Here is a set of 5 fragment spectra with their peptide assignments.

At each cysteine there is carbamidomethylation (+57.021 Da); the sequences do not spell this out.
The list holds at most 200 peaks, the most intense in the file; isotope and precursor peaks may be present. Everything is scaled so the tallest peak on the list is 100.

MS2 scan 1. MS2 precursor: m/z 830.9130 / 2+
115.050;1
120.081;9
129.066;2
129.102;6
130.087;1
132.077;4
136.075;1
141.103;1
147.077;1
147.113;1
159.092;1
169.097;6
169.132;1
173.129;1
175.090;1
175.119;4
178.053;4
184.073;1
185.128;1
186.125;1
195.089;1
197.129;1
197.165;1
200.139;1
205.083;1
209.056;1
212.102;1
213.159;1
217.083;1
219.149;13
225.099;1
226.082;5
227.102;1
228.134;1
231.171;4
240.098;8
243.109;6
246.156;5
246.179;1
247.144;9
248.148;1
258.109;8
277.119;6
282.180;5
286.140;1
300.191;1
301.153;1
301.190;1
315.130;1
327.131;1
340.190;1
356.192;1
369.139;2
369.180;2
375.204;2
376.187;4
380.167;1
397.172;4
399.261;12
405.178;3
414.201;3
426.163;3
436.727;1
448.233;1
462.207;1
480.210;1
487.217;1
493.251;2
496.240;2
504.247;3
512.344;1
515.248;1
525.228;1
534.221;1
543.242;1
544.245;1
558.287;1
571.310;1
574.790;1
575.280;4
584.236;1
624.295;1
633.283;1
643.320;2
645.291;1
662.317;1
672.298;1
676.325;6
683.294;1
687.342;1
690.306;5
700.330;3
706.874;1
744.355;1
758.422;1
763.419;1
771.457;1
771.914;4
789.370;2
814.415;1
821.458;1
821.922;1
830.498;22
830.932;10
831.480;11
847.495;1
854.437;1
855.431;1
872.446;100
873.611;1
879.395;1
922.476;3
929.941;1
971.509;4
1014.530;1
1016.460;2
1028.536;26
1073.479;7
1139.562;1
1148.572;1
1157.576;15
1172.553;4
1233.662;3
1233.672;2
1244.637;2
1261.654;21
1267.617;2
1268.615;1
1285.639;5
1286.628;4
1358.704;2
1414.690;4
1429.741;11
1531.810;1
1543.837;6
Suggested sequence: VFEQEGVPVTAEEAR (prob. 99%)
Mass error: +0.6 ppm | Residues the ladder does not order: V1-F2, P8-V9
Ion assignments: [(175.119, "y1"), (246.156, "y2"), (375.204, "y3"), (575.280, "y5"), (676.325, "y6"), (872.446, "y8"), (436.727, "y8++"), (971.509, "y9"), (1028.536, "y10"), (1285.639, "y12"), (643.320, "y12++"), (1414.690, "y13"), (247.144, "b2"), (376.187, "b3"), (504.247, "b4"), (633.283, "b5"), (690.306, "b6"), (789.370, "b7"), (1157.576, "b11"), (854.437, "y8-H2O"), (855.431, "y8-NH3"), (1267.617, "y12-H2O"), (487.217, "b4-NH3"), (672.298, "b6-H2O"), (1139.562, "b11-H2O"), (219.149, "a2"), (662.317, "a6"), (821.922, "precursor-H2O++"), (169.132, "int VP-CO"), (197.129, "int VP"), (240.098, "int EQ-H2O"), (258.109, "int EQ"), (277.119, "int FE"), (286.140, "int EGV"), (315.130, "int QEG"), (405.178, "int FEQ"), (414.201, "int QEGV"), (534.221, "int FEQE"), (120.081, "immonium F"), (248.148, "b2 M+1"), (1268.615, "y12-H2O M+1")]

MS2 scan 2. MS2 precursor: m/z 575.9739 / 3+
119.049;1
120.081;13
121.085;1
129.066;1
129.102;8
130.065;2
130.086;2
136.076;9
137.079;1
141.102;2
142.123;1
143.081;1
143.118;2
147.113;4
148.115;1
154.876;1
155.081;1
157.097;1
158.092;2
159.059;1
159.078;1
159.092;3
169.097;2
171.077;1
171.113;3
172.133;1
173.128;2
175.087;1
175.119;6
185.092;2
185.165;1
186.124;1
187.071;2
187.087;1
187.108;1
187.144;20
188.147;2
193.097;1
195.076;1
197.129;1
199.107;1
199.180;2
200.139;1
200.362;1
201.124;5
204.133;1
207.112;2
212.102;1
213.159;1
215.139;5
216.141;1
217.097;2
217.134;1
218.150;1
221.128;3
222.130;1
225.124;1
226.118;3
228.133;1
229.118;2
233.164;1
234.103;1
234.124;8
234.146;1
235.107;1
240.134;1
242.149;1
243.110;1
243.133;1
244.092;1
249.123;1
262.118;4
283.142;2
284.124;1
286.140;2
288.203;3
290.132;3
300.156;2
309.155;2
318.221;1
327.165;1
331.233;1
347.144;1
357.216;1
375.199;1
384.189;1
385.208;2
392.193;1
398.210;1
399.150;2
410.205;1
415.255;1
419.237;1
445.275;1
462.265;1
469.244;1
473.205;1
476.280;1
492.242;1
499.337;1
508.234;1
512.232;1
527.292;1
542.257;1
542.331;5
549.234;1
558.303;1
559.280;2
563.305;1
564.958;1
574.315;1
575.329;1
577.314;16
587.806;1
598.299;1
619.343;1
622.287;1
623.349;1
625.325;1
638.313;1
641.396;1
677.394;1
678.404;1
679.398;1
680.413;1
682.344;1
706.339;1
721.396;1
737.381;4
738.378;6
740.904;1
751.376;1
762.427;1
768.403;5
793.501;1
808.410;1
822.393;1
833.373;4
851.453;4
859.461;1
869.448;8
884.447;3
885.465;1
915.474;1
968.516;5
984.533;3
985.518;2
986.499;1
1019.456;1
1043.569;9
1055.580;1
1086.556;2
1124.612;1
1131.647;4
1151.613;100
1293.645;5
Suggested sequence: TILSPQTTFYENLAK (prob. 90%)
Mass error: +0.8 ppm | Residues the ladder does not order: T1-I2, L3-S4, P5-Q6
Ion assignments: [(147.113, "y1"), (218.150, "y2"), (331.233, "y3"), (445.275, "y4"), (574.315, "y5"), (737.381, "y6"), (884.447, "y7"), (985.518, "y8"), (1086.556, "y9"), (215.139, "b2"), (415.255, "b4"), (129.102, "y1-H2O"), (130.086, "y1-NH3"), (200.139, "y2-H2O"), (201.124, "y2-NH3"), (1293.645, "y11-H2O"), (197.129, "b2-H2O"), (623.349, "b6-NH3"), (187.144, "a2"), (309.155, "int PQT-H2O"), (327.165, "int PQT"), (120.081, "immonium F"), (136.076, "immonium Y"), (121.085, "immonium F M+1"), (137.079, "immonium Y M+1"), (148.115, "y1 M+1"), (188.147, "a2 M+1"), (216.141, "b2 M+1")]

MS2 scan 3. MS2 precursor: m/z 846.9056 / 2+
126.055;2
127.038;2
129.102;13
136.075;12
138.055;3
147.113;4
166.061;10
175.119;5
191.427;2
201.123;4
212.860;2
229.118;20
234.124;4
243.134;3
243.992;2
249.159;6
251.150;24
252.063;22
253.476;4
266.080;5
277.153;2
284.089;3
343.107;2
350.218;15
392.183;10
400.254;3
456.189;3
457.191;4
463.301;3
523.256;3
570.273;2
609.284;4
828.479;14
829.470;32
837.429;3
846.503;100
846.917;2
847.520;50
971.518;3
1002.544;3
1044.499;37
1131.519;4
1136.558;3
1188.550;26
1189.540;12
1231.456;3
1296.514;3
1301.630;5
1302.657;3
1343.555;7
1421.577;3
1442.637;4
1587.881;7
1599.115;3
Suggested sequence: VEYLGSPSEEEAVQR (prob. 90%)
Mass error: -2.1 ppm | Residues the ladder does not order: V1-E2, P7-Q14
Ion assignments: [(175.119, "y1"), (1044.499, "y9"), (1131.519, "y10"), (1188.550, "y11"), (1301.630, "y12"), (229.118, "b2"), (392.183, "b3"), (201.123, "a2"), (136.075, "immonium Y")]

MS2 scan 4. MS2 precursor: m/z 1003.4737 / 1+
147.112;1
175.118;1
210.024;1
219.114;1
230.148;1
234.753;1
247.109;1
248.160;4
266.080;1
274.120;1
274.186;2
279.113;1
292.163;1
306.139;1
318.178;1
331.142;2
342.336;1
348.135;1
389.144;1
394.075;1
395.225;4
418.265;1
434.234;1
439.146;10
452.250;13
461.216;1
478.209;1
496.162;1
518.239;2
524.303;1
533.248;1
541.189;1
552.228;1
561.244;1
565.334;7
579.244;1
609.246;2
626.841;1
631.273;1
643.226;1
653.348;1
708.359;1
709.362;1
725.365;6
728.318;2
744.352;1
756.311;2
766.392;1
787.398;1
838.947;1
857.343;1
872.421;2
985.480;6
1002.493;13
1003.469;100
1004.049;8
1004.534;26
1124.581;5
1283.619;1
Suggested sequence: MFCIGFTK (prob. 99%)
Mass error: -0.3 ppm | Residues the ladder does not order: none
Ion assignments: [(147.112, "y1"), (248.160, "y2"), (395.225, "y3"), (452.250, "y4"), (565.334, "y5"), (725.365, "y6"), (872.421, "y7"), (279.113, "b2"), (439.146, "b3"), (552.228, "b4"), (609.246, "b5"), (756.311, "b6"), (230.148, "y2-H2O"), (434.234, "y4-H2O"), (728.318, "a6"), (985.480, "precursor-H2O"), (1003.469, "precursor"), (274.120, "int CI"), (318.178, "int IGF"), (331.142, "int CIG"), (478.209, "int FCIG")]

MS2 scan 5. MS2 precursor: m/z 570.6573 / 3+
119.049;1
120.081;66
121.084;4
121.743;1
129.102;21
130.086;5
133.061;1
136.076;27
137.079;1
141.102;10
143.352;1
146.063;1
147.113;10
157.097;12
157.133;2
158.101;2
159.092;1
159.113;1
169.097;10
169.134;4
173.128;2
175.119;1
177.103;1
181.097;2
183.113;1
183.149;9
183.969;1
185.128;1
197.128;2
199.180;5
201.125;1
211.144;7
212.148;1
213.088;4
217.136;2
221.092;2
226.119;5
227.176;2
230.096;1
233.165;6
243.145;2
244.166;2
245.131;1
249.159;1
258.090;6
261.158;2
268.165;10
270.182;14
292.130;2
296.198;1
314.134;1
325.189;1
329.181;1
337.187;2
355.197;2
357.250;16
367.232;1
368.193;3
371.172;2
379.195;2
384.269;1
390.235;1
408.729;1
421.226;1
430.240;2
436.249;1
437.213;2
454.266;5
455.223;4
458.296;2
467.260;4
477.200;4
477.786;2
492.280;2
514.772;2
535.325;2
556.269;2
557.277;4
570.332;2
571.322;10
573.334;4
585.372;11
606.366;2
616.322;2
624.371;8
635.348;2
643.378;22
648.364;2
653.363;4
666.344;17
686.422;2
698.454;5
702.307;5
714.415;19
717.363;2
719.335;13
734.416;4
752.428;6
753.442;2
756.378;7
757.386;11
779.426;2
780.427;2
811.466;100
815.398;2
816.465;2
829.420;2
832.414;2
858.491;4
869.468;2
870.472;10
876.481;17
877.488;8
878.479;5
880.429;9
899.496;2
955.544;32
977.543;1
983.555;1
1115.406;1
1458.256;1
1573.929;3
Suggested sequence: VPVASVAAGFPAGQTPLK (prob. 98%)
Mass error: -0.7 ppm | Residues the ladder does not order: V1-P2, V6-A7, A8-G9, G13-Q14, P16-L17
Ion assignments: [(147.113, "y1"), (357.250, "y3"), (458.296, "y4"), (643.378, "y6"), (714.415, "y7"), (811.466, "y8"), (197.128, "b2"), (296.198, "b3"), (367.232, "b4"), (454.266, "b5"), (624.371, "b7"), (752.428, "b9"), (899.496, "b10"), (129.102, "y1-H2O"), (130.086, "y1-NH3"), (436.249, "b5-H2O"), (535.325, "b6-H2O"), (606.366, "b7-H2O"), (734.416, "b9-H2O"), (169.134, "a2"), (141.102, "int PA-CO"), (169.097, "int PA"), (183.149, "int PL-CO"), (211.144, "int PL"), (217.136, "int FP-CO"), (226.119, "int PAG"), (245.131, "int FP"), (268.165, "int PVA"), (329.181, "int ASVA"), (355.197, "int PVAS"), (455.223, "int PAGQT"), (120.081, "immonium F"), (121.084, "immonium F M+1"), (212.148, "int PL M+1")]

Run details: The sample was obtained from Nematostella vectensis. The proteins underwent trypsin digestion. Instrument for these spectra: Q Exactive. Processing: isotope clusters collapsed and converted to charge 1; other peaks left as measured.